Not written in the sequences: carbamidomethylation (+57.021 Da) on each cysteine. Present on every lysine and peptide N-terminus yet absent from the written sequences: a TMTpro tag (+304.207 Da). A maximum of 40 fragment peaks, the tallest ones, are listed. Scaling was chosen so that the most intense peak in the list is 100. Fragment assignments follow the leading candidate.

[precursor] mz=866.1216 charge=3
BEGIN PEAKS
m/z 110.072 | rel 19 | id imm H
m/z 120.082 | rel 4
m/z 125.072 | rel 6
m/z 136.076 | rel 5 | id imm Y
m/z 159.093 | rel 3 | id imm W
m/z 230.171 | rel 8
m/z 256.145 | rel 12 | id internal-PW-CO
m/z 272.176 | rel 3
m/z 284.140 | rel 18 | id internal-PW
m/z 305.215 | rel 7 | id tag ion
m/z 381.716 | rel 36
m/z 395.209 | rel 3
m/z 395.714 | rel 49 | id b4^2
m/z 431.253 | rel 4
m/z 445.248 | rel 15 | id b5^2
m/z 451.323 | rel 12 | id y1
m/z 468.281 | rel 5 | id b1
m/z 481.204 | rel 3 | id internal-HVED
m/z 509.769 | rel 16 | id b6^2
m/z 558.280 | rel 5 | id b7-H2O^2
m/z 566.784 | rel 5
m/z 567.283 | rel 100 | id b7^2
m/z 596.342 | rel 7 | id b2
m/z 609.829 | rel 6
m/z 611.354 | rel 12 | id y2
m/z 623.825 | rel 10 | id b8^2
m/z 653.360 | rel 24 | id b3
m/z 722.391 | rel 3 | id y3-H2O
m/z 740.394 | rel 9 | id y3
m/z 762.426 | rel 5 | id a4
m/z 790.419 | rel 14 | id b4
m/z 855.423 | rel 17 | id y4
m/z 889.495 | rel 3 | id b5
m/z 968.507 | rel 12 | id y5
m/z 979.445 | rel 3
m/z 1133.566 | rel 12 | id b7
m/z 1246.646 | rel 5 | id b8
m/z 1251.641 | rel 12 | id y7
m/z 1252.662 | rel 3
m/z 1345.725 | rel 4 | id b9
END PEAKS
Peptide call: YQGHVEDLVPWIDECK 99%
Mods: only the fixed ones; Precursor mass error: +5.4 ppm; Bond coverage: 14 of 15; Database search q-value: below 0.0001; Protein: Microtubule-actin cross-linking factor 1, isoforms 1/2/3/4 (Macf1, Q9QXZ0); Residues: 4872-4887; Protein's organism: Mus musculus; Stretches of unproven order: P10-W11

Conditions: Species of origin: Mus musculus. The sample: material: medial prefrontal cortex. Protein digestion was performed with trypsin. MS used: Orbitrap Fusion Lumos.